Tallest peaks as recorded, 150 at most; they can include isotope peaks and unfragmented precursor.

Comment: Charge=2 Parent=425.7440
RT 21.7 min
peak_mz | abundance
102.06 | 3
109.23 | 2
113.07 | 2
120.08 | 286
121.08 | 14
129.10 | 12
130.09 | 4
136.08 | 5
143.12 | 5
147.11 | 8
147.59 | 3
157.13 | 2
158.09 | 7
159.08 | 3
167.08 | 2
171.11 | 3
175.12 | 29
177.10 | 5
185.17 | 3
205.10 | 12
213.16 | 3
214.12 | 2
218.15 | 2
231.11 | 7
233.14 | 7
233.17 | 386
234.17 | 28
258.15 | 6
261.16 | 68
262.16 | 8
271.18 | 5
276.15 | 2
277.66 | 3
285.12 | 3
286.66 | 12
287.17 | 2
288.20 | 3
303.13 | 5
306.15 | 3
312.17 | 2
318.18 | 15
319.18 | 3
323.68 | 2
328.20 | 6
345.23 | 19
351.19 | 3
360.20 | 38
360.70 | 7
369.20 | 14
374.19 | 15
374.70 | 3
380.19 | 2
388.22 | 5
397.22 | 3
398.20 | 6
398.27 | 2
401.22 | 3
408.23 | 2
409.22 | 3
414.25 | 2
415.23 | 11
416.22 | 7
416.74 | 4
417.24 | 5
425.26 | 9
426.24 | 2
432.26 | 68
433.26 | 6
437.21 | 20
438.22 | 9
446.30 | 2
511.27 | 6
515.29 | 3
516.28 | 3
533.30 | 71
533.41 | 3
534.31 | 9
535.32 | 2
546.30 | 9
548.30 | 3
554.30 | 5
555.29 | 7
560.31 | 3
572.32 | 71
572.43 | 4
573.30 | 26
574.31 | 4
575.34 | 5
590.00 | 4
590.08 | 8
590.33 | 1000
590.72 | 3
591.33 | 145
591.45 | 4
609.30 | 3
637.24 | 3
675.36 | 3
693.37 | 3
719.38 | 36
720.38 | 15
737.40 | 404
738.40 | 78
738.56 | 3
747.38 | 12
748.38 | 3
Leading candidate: LFGTSGIR 0.99
Elemental formula: C38H63N11O11 | Intensity explained: 91% | Organism: Methanococcus maripaludis | Precursor neutral mass: 849.473 Da | Order not shown by the fragments: none
Assignments:
590.33 y_6
737.40 y_7
233.17 a_2
120.08 Imm-F
591.33 y_6 M+1
738.40 y_7 M+1
533.30 y_5
572.32 y_6-H2O
432.26 y_4
261.16 b_2
360.20 y_7-H2O²⁺
719.38 y_7-H2O
175.12 y_1
234.17 a_2 M+1
573.30 y_6-NH3
345.23 y_3
318.18 b_3
121.08 Imm-F M+1
369.20 y_7²⁺
286.66 y_6-H2O²⁺
205.10 int FG
415.23 y_4-NH3
534.31 y_5 M+1
262.16 b_2 M+1
360.70 y_7-H2O²⁺ M+1
158.09 y_1-NH3
328.20 y_3-NH3
258.15 y_5-H2O²⁺
433.26 y_4 M+1
177.10 int FG-CO
303.13 int GTSG
271.18 y_2-NH3
143.12 int GI-CO
574.31 y_6-NH3 M+1
416.74 parent-H2O²⁺
306.15 int FGT
515.29 y_5-H2O
159.08 int GT
171.11 int GI
516.28 y_5-NH3
401.22 b_4-H2O
319.18 b_3 M+1
288.20 y_2
535.32 y_5 M+2
414.25 y_4-H2O

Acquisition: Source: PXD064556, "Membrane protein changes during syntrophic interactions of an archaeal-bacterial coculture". Species listed for the study: Nitratidesulfovibrio vulgaris str. Hildenborough and Methanococcus maripaludis S2. Sample details: treatment: monoculture; material: whole cells; medium: CCMA medium, anaerobic, 37 °C; time: stationary phase. Digestion protease: trypsin. Recorded with HCD fragmentation (instrument: Orbitrap Exploris 480).